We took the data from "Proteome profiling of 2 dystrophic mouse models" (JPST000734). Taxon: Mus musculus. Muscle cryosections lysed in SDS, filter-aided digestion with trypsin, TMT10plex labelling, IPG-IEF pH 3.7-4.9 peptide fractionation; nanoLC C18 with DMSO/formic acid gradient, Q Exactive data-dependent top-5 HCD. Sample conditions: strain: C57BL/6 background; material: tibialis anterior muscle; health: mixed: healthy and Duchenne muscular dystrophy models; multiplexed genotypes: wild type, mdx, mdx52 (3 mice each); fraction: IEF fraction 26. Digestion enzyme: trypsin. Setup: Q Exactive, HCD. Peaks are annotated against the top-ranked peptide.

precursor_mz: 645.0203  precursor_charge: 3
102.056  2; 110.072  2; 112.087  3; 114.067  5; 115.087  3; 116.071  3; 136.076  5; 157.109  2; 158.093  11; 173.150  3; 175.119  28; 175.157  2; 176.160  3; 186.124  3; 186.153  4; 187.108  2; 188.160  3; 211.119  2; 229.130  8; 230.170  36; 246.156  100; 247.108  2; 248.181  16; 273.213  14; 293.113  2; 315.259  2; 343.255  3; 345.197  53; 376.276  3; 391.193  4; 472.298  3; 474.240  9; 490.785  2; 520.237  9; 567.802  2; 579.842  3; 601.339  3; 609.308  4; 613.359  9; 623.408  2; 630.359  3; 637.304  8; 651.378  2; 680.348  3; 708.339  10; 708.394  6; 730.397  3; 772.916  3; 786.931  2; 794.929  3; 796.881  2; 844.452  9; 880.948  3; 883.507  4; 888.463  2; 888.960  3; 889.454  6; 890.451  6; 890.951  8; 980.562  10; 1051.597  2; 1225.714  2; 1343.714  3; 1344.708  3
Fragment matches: [(175.119, "y1 +R"), (246.156, "y2 +A"), (1225.714, "y9"), (613.359, "y9++"), (794.929, "y12++ +EYA"), (345.197, "b1 +[+229.1629]-D"), (474.240, "b2 +E"), (637.304, "b3 +Y"), (708.339, "b4 +A"), (630.359, "b7++ +PPK[+229.1629]"), (730.397, "b9++ +AE"), (786.931, "b10++ +L"), (844.452, "b11++ +D"), (157.109, "y1-H2O"), (158.093, "y1-NH3"), (229.130, "y2-NH3"), (609.308, "a3"), (680.348, "a4"), (293.113, "int EY"), (623.408, "int APPK[+229.1629]"), (883.507, "int PK[+229.1629]AELD"), (102.056, "imm E"), (112.087, "imm R-NH3"), (136.076, "imm Y"), (230.170, "cleaved tag")]
Top hit: [+229.1629]-DEYAPPK[+229.1629]AELDAR
Match probability: 0.99
Modified residues: a TMT 6/10/11-plex tag on the N-terminus and a TMT 6/10/11-plex tag on K7; Molecular formula: C80[13C]8H139N19[15N]2O27; Calculated monoisotopic mass: 1932.0358 Da; Cleavages seen: 9 of 12; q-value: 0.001; Measured neutral mass: 1932.039 Da; Order not shown by the fragments: P5-K7, A8-E9